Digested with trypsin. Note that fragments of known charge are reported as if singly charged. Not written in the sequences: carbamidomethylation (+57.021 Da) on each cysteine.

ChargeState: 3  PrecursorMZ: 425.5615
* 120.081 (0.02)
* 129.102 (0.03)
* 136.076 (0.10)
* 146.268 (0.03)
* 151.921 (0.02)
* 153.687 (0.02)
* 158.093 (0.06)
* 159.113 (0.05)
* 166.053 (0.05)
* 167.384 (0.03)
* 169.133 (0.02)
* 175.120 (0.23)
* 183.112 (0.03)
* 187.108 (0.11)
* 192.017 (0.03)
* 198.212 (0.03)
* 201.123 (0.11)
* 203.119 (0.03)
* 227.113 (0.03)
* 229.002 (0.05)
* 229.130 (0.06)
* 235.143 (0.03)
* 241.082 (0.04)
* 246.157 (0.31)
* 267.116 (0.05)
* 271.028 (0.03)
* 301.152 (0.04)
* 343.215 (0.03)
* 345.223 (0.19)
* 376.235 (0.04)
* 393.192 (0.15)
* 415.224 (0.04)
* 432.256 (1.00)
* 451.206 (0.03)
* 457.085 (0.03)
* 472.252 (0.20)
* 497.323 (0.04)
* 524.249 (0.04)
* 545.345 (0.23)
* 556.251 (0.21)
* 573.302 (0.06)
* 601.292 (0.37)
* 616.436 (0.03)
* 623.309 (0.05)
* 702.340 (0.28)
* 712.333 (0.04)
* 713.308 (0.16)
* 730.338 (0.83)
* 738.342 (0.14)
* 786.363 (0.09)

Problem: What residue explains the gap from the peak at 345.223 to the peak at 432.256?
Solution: The spacing comes out at 87.033. That corresponds to serine (S), residue mass 87.032.

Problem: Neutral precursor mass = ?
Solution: 1273.663 Da; that is (m/z − 1.00728) times 3.

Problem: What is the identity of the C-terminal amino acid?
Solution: Arginine [R].

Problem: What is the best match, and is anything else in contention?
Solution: SRVEEELSVAR
P(correct): 99%
Could also be: none

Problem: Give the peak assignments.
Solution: 432.256: y4 | 730.338: b6 | 601.292: b5 | 246.157: y2 | 702.340: a6 | 175.120: y1 | 545.345: y5 | 472.252: b4 | 345.223: y3 | 713.308: b6-NH3 | 187.108: internal SV | 201.123: internal LS | 573.302: a5 | 158.093: y1-NH3 | 229.130: y2-NH3 | 159.113: internal SV-CO | 712.333: b6-H2O | 415.224: y4-NH3 | 301.152: b5++ | 227.113: b2-NH3 | 183.112: internal LS-H2O | 343.215: b3

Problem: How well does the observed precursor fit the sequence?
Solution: Taking 425.5615 as the calculated m/z, the error equals 0.0 ppm.

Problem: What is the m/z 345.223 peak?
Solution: m/z 345.223 corresponds to y3, i.e. the last 3 residues (VAR), charge 1+.

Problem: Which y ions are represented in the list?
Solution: y1, y2, y3, y4 and y5.

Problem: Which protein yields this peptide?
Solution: Uncharacterized protein LOC113498036 isoform X1 (LOC113498036, A0A7E5VZE1, Trichoplusia ni), residues 382 to 392 (other genes whose proteins hold it: 1).